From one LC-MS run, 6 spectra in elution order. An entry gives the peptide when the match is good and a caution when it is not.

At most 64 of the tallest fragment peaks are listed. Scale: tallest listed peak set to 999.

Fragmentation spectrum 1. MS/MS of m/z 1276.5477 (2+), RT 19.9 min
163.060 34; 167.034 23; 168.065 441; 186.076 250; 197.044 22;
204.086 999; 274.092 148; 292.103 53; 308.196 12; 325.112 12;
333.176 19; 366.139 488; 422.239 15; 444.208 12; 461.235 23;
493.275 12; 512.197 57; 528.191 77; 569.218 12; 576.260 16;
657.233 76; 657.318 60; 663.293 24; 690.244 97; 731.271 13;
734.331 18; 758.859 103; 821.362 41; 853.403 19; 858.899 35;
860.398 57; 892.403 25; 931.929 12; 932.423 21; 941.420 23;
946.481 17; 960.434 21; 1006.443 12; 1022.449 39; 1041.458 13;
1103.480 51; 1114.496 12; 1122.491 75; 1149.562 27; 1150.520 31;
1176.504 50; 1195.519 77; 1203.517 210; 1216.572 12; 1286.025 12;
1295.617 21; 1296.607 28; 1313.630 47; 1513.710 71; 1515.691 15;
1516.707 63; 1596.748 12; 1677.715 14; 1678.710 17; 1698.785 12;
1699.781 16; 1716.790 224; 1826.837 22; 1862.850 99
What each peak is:
m/z 168.07: oxonium HexNAc-2H2O
m/z 186.08: oxonium HexNAc-H2O
m/z 204.09: oxonium HexNAc
m/z 308.20: PPL internal
m/z 333.18: y3
m/z 366.14: oxonium HexHexNAc
m/z 422.24: PPLN internal
m/z 444.21: y4-NH3
m/z 461.24: y4
m/z 493.28: PPLNA internal
m/z 512.20: oxonium HexHexNAcFuc
m/z 528.19: oxonium Hex2HexNAc
m/z 576.26: y5
m/z 657.32: y13^2+
m/z 663.29: y6
m/z 734.33: y7
m/z 821.36: y8
m/z 858.90: Y1^2+
m/z 892.40: y9
m/z 931.93: Y1+Fuc^2+
m/z 932.42: Y1+Fuc^2+ iso1
m/z 960.43: Y2^2+
m/z 1006.44: y10
m/z 1041.46: Y3^2+
m/z 1122.49: Y4^2+
m/z 1203.52: Y5^2+
m/z 1216.57: y12
m/z 1295.62: y13-H2O
m/z 1296.61: y13-NH3
m/z 1313.63: y13
m/z 1513.71: Y0
m/z 1716.79: Y1
m/z 1862.85: Y1+Fuc
Interpretation: AEPPLNASASDQGEK plus an N-glycan near 1038 Da; its composition is open
ID confidence: probable, 90%
Also possible: none found

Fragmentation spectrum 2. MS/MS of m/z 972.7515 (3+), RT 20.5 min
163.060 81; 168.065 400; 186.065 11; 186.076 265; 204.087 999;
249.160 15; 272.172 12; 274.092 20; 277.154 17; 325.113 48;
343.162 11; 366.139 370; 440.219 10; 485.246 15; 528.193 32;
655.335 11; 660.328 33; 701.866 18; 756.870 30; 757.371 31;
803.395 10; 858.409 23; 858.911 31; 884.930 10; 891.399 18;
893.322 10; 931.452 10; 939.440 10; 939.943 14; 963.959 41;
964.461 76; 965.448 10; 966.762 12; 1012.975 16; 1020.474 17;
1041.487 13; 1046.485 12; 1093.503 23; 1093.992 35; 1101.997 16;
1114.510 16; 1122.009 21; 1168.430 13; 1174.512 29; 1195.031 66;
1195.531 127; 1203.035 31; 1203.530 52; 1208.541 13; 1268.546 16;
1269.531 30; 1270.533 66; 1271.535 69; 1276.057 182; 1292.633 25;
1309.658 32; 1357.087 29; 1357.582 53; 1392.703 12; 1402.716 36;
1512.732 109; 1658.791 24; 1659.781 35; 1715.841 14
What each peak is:
m/z 168.07: oxonium HexNAc-2H2O
m/z 186.08: oxonium HexNAc-H2O
m/z 204.09: oxonium HexNAc
m/z 249.16: a2
m/z 277.15: b2
m/z 366.14: oxonium HexHexNAc
m/z 440.22: b3
m/z 485.25: y4
m/z 528.19: oxonium Hex2HexNAc
m/z 655.34: Y0^2+
m/z 756.87: Y1^2+
m/z 757.37: y7
m/z 858.41: Y2^2+
m/z 858.91: Y2^2+ iso1
m/z 931.45: Y2+Fuc^2+
m/z 939.44: Y3^2+
m/z 939.94: Y3^2+ iso1
m/z 1020.47: Y4^2+
m/z 1309.66: Y0
m/z 1512.73: Y1
m/z 1658.79: Y1+Fuc
m/z 1659.78: Y1+Fuc iso1
m/z 1715.84: Y2
Interpretation: YLYLASN(HexNAc4Hex4Fuc1)HSNK
ID confidence: probable, 90%
Also possible: none found

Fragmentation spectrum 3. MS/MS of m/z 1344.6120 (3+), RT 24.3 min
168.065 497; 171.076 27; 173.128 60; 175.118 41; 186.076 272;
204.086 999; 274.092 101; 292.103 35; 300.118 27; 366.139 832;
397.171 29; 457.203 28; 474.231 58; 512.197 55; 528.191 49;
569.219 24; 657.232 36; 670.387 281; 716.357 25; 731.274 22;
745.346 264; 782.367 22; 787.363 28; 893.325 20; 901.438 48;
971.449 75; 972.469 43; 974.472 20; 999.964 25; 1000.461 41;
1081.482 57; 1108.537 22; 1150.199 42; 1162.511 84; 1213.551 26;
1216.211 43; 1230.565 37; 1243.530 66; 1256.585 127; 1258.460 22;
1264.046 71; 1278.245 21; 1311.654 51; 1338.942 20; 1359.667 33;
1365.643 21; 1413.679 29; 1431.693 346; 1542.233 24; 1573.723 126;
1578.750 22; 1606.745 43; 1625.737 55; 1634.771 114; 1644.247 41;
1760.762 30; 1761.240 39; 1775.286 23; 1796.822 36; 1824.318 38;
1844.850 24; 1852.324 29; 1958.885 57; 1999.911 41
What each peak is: -
Interpretation: not identified

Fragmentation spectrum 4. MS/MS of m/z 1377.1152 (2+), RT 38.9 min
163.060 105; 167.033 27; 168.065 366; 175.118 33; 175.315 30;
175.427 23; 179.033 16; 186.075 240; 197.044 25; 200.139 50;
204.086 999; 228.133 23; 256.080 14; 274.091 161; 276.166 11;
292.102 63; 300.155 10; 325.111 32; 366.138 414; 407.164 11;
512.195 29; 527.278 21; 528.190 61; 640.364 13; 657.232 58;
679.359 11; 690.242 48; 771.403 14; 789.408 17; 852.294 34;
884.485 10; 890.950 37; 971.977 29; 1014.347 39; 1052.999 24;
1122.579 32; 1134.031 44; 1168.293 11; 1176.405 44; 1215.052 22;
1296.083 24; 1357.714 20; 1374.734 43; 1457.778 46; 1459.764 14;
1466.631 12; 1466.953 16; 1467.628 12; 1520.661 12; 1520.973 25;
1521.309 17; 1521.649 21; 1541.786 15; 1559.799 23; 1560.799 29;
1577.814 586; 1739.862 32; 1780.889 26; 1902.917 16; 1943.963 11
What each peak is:
m/z 168.07: oxonium HexNAc-2H2O
m/z 175.12: y1
m/z 186.08: oxonium HexNAc-H2O
m/z 200.14: a2
m/z 204.09: oxonium HexNAc
m/z 228.13: b2
m/z 276.17: y2
m/z 300.16: LDA internal
m/z 366.14: oxonium HexHexNAc
m/z 527.28: b5
m/z 528.19: oxonium Hex2HexNAc
m/z 640.36: b6
m/z 771.40: b7
m/z 789.41: Y1^2+
m/z 884.49: b8
m/z 890.95: Y2^2+
m/z 971.98: Y3^2+
m/z 1053.00: Y4^2+
m/z 1134.03: Y5^2+
m/z 1374.73: Y0
m/z 1577.81: Y1
m/z 1780.89: Y2
Interpretation: NILDALMLNTTR, glycosylated (about 1378 Da of glycan, composition uncertain)
ID confidence: probable, 90%
Also possible: none found

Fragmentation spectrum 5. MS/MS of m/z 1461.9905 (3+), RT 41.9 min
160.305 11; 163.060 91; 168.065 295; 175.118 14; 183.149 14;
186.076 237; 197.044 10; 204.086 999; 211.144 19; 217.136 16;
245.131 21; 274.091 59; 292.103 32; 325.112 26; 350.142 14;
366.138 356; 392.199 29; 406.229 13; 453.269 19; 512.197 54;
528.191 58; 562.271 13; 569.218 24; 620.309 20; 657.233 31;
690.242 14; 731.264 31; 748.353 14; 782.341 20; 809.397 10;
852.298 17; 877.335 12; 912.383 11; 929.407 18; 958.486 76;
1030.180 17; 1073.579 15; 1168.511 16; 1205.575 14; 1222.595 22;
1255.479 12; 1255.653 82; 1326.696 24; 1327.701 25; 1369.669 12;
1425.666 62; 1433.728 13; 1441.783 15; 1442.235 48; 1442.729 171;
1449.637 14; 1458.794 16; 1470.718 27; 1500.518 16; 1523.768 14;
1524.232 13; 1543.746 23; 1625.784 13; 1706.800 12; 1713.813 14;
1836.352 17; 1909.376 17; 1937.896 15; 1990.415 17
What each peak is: -
Interpretation: unidentified

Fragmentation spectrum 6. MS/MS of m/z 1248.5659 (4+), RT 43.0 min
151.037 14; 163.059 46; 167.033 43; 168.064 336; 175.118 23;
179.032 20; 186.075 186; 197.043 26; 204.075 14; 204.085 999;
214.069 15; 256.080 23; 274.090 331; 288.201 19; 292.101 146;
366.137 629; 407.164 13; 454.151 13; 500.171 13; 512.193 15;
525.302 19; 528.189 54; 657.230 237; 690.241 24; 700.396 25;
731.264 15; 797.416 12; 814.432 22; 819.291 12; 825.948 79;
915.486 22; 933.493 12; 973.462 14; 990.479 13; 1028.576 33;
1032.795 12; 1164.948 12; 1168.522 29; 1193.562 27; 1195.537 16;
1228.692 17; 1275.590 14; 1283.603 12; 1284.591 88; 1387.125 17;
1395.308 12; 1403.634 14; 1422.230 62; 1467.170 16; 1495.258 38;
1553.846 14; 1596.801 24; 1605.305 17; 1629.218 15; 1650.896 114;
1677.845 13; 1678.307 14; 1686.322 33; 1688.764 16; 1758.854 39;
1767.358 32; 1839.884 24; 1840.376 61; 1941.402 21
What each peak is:
m/z 168.06: oxonium HexNAc-2H2O
m/z 175.12: y1
m/z 186.08: oxonium HexNAc-H2O
m/z 204.09: oxonium HexNAc
m/z 274.09: oxonium NeuAc-H2O
m/z 288.20: y2
m/z 292.10: oxonium NeuAc
m/z 366.14: oxonium HexHexNAc
m/z 512.19: oxonium HexHexNAcFuc
m/z 525.30: PITNV internal
m/z 528.19: oxonium Hex2HexNAc
m/z 657.23: oxonium HexHexNAcNeuAc
m/z 700.40: y6
m/z 797.42: y7-NH3
m/z 814.43: y7
m/z 825.95: y15^2+
m/z 915.49: y8
m/z 973.46: b9-NH3
m/z 990.48: b9
m/z 1028.58: y9
m/z 1228.69: y11
m/z 1422.23: Y1^2+
m/z 1495.26: Y1+Fuc^2+
m/z 1553.85: y14
m/z 1596.80: Y2+Fuc^2+
m/z 1650.90: y15
Interpretation: SN(HexNAc4Hex5Fuc1NeuAc2)YTPITNVPPEVTVLTNSPVELR
ID confidence: probable, 90%
Also possible: none found

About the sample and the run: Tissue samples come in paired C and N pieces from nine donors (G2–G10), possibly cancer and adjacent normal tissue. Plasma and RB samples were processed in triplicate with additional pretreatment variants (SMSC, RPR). The proteins had been digested by trypsin. The experiment used HCD for fragmentation.